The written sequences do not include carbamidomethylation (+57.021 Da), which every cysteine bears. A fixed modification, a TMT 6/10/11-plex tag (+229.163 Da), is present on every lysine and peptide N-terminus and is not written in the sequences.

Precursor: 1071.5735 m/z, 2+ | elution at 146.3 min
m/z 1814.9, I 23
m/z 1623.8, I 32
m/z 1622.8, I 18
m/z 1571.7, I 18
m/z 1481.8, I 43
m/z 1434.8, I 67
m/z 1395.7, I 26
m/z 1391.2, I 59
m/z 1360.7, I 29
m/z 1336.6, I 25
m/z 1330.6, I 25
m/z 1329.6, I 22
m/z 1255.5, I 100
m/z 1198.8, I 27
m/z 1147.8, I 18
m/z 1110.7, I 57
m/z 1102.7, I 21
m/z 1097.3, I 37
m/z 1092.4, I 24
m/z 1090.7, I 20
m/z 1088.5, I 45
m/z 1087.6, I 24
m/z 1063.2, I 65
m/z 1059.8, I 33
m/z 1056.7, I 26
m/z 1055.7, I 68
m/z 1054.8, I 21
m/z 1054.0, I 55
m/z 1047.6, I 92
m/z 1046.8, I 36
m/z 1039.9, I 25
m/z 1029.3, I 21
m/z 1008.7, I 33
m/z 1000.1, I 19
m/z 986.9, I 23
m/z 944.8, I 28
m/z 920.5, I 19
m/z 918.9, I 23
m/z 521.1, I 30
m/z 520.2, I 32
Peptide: VNELQNQPLELDTMLR (confidence 60%); alternatively other (confidence 40%)
Assignments: 520.2 -> y4+, 1087.6 -> y9+, 1329.6 -> y11+, 1055.7 -> b7+, 1622.8 -> b12+, 1056.7 -> b7+ isotope

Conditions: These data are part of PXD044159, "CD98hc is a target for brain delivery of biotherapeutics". The sample material stems from Homo sapiens. Brain capillaries lysed in DDM buffer, sonicated, reduced/alkylated, TCA-precipitated, LysC/trypsin digested, TMT 10-plex labelled, pooled, high-pH reversed-phase fractionated into 8 fractions; LC-MS2/MS3 on Orbitrap Fusion. Enzymatic digestion was performed using trypsin. Run on Orbitrap Fusion, fragmented with CID. Fragment masses are of low resolution, good to about 0.5 m/z.